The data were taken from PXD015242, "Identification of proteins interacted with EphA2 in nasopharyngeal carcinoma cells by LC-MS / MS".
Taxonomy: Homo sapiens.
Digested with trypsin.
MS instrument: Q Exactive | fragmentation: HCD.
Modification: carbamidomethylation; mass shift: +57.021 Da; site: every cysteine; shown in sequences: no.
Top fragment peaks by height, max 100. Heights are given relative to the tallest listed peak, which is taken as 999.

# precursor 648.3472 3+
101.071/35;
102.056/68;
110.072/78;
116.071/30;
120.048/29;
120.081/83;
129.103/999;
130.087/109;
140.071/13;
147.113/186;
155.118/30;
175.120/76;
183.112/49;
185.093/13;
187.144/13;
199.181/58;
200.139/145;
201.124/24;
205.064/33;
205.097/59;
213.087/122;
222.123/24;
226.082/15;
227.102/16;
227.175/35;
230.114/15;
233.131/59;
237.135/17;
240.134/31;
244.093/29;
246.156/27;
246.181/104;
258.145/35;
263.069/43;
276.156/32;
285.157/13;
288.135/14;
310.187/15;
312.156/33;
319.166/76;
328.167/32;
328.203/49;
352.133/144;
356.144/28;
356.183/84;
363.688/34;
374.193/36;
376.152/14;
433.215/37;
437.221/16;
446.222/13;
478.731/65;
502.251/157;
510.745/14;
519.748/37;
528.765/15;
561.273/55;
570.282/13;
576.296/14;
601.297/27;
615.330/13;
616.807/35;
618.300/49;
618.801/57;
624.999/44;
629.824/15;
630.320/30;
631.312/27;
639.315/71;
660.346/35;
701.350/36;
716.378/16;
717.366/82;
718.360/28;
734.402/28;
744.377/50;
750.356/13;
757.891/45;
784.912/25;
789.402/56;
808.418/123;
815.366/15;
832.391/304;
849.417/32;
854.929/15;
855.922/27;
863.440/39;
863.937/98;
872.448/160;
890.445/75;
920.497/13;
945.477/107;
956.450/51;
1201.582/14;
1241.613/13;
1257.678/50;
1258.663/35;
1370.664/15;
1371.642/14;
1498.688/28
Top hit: AKQTLE[Methyl]NERGELANEVK
Conf.: 85%
Precursor mass error: +4.0 ppm; Bonds covered: 8 of 16; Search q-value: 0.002; From protein: Myosin-9 (MYH9, P35579); Taxon: Homo sapiens; Order not shown by the fragments: A1-K2, N7-N14
Assigned peaks: 101.071 imm(Q), 102.056 imm(E), 129.103 y1-H2O, 130.087 y1-NH3, 147.113 y1, 183.112 b2-NH3, 200.139 b2, 246.181 y2, 310.187 b3-H2O, 328.203 b3, 629.824 y11++, 701.350 y12++, 757.891 y13++, 784.912 b14++, 808.418 y14++, 849.417 b15++, 863.440 y15-H2O++, 863.937 y15-NH3++, 872.448 y15++, 890.445 b16-NH3++, 1241.613 y11-NH3